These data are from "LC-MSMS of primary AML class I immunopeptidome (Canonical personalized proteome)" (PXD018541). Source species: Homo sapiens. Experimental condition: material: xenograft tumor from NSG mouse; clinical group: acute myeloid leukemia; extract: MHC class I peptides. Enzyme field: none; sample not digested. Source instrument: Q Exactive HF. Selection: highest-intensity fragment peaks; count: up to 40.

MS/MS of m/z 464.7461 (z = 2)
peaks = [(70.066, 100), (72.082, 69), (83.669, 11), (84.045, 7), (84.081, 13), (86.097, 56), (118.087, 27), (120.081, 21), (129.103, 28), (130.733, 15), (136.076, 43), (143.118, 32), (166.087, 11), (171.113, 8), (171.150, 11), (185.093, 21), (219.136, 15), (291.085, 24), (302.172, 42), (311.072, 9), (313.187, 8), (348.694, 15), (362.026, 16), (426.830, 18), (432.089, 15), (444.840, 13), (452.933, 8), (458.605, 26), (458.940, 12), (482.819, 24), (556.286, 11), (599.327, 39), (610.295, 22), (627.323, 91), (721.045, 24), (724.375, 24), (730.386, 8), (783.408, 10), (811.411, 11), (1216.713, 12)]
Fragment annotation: 118.087 -> y1, 302.172 -> y3, 171.113 -> b2, 556.286 -> b5, 627.323 -> b6, 724.375 -> b7, 811.411 -> b8, 610.295 -> b6-NH3, 143.118 -> a2, 599.327 -> a6, 783.408 -> a8, 185.093 -> internal PS, 70.066 -> imm(P), 72.082 -> imm(V), 86.097 -> imm(L/I)
Best candidate: GLDRNAPSV
Probability correct: 99%
Mods: none
Elemental formula: C38H65N13O14
Monoisotopic mass: 927.4774 Da
Precursor mass error: +0.3 ppm
Protein: Cleavage stimulation factor subunit 3 (CSTF3, Q12996)
Measured neutral mass: 927.478 Da